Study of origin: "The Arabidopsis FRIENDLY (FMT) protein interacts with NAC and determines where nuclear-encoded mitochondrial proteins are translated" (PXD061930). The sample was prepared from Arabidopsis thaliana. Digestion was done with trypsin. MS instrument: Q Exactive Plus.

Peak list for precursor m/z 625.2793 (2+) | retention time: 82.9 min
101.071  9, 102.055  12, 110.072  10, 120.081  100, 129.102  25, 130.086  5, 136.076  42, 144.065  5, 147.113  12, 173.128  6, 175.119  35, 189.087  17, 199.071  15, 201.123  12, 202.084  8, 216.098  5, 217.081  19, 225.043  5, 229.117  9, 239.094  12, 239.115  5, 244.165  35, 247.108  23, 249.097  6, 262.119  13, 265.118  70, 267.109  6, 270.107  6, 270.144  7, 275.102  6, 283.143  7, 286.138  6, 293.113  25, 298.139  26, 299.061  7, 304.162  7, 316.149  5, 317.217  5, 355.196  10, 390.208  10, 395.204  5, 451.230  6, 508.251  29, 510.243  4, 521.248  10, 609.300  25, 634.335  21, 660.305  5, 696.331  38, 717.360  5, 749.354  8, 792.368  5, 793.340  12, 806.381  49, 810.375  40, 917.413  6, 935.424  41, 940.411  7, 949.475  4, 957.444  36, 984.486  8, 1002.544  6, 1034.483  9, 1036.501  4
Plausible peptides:
  EYFNSTGFER	confident
Theoretical neutral mass: 1248.5411 Da; Matched intensity: 52%; Bonds covered: 8 of 9; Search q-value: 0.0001; Protein's organism: Arabidopsis thaliana; Precursor neutral mass: 1248.544 Da
Fragment ions: 120.081 is Imm-F, 265.118 is a2, 136.076 is Imm-Y, 810.375 is y7, 696.331 is y6, 957.444 is y8, 175.119 is y1, 508.251 is y4, 609.300 is y5, 293.113 is b2, 189.087 is internal ST, 262.119 is internal FN, 793.340 is y7-NH3, 102.055 is a1, 202.084 is internal NS, 940.411 is y8-NH3, 304.162 is y2, 275.102 is b2-H2O, 451.230 is y3, 792.368 is y7-H2O